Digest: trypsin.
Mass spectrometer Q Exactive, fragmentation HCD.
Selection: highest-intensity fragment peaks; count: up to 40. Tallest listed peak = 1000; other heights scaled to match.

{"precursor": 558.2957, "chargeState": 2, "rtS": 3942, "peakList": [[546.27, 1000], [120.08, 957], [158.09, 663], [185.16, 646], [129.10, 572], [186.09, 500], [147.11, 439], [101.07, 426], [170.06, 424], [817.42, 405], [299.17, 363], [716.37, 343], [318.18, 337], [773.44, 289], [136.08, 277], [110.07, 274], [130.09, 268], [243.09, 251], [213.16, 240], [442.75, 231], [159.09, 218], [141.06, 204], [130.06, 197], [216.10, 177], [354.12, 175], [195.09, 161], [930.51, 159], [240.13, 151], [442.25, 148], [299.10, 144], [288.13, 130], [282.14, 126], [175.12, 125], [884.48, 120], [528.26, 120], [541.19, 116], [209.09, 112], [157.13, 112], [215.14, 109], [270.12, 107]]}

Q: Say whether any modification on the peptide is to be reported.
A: No modification to report.

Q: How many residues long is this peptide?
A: 12 amino acid residues.

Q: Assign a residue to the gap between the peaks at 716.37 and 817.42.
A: For a gap of 101.05, the match is threonine (T), with residue mass 101.05.

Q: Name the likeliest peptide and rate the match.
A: NALTGLPMGGGK, probability 99%

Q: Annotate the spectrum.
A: y1-H2O+ (129.10), y1-NH3+ (130.09), y1+ (147.11), a2+ (158.09), b2+ (186.09), b3-NH3+ (282.14), b3+ (299.17), y4+ (318.18), y6+ (546.27), y8+ (716.37), y9+ (817.42), y10+ (930.51)

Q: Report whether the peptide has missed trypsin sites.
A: No, none.

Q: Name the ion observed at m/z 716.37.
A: It is y8+ at m/z 716.37: the last 8 residues (GLPMGGGK), charge 1+.

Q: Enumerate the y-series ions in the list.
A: y1, y4, y6, y8, y9 and y10.